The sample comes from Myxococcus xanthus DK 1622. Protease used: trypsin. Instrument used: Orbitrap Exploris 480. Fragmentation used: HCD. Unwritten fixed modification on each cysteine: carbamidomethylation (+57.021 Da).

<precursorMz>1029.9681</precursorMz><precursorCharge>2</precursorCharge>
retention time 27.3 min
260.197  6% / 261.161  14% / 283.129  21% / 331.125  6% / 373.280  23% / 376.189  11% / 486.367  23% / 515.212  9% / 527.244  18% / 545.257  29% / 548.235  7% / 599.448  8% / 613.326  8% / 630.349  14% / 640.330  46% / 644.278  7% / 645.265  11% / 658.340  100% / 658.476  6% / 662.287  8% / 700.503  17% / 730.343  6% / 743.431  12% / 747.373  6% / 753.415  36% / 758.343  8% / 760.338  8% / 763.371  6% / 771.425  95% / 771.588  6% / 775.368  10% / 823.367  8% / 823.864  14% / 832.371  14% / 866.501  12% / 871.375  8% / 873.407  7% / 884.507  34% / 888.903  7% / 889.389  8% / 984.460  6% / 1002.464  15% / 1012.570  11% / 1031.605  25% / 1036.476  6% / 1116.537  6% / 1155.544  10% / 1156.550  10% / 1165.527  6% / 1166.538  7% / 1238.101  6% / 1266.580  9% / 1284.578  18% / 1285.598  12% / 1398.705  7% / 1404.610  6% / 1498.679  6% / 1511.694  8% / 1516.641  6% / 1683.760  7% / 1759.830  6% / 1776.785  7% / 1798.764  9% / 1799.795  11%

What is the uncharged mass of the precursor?
Mass (neutral) 2057.922 Da, computed as (m/z − 1.00728) × 2.

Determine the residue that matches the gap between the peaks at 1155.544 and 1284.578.
Subtraction gives 129.034, which matches the residue mass of glutamate (E) (129.043).

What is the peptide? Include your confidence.
1. FLDGDNIETQYHETIYT - 99%

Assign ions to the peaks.
y2 283.129
y6 763.371
y9 1155.544
y10 1284.578
y12 1511.694
y14 1683.760
y15 1798.764
b2 261.161
b3 376.189
b5 548.235
b6 662.287
b7 775.368
b14^2 832.371
b15 1776.785
b15^2 888.903
y8-H2O 1036.476
y10-H2O 1266.580
b6-H2O 644.278
b7-NH3 758.343
b14-H2O^2 823.367
b14-NH3^2 823.864
a7 747.373
y9 isotope 1156.550

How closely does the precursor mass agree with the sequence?
theoretical_mz=1029.9682; error=-0.1 ppm.

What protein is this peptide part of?
diguanylate cyclase (MXAN_1525, Q1DC46), residues 176 to 192.